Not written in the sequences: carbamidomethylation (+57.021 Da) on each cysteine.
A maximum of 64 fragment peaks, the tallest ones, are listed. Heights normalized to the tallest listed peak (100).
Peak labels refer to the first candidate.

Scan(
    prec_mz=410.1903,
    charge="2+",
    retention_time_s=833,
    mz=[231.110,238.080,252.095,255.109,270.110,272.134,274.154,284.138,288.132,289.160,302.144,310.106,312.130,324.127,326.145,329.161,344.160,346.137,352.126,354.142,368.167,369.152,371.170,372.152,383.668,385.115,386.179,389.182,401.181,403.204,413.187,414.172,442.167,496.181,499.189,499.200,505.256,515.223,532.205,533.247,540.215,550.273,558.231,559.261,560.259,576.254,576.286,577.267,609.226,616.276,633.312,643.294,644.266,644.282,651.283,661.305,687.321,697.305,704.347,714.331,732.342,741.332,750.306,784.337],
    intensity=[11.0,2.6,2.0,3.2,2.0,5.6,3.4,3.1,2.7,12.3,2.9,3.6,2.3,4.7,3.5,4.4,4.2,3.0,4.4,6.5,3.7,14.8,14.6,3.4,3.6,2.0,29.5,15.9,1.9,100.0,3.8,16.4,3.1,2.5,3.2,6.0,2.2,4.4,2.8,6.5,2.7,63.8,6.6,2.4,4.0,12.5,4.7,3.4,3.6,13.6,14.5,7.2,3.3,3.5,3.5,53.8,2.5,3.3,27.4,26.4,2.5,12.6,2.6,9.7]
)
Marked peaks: 289.16 y2+ +NR, 403.20 y3+ +N, 550.27 y4+ +F, 633.31 y5+ +T(-h2o), 704.35 y6+ +A, 270.11 b3+ +DAT(-h2o), 272.13 y2-NH3+, 386.18 y3-NH3+, 533.25 y4-NH3+, 616.28 y5-NH3+, 687.32 y6-NH3+, 344.16 y6-NH3++, 252.10 b3-H2O+, 401.18 precursor-H2O++
Match: DAT(-h2o)FNNR
P(correct): 90%
Modified residues: dehydration on T3 | Elemental formula: C34H50N12O12 | Theoretical neutral mass: 818.3671 Da | Explained intensity: 46% | Protein: TonB-dependent outer membrane channel HutA (hutA, A0A0H3CA06) | Organism: Caulobacter vibrioides | Stretches of unproven order: N6-R7

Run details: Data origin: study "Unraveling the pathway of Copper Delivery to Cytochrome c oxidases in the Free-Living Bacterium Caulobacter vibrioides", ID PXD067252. Species: Caulobacter vibrioides NA1000. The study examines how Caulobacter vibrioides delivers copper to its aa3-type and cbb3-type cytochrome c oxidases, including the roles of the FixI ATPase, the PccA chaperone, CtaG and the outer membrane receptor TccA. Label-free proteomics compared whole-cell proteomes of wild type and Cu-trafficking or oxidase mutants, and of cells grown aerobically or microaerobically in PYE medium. Recorded for this sample: strain: NA1000; material: whole cells. Digest: trypsin. The instrument was timsTOF Pro.